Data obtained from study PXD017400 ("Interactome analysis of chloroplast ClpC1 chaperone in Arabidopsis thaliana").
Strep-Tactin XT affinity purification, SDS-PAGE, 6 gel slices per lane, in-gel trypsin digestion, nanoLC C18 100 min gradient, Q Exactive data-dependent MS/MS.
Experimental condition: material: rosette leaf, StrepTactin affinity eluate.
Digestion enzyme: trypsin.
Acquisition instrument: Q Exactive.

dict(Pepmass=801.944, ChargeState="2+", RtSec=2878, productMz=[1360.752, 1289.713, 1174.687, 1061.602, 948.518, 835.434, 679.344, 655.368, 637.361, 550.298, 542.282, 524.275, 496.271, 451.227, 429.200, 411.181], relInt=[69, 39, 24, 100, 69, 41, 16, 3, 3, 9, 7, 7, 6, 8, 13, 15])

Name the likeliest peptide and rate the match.
EIADILLK[+27.9949]EVFER 0.90

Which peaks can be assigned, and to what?
b4 429.200
y3 451.227
b5-18 524.275
b5 542.282
y4 550.298
b6-18 637.361
b6 655.368
y5 679.344
y6 835.434
y7 948.518
y8 1061.602
y9 1174.687
y10 1289.713
y11 1360.752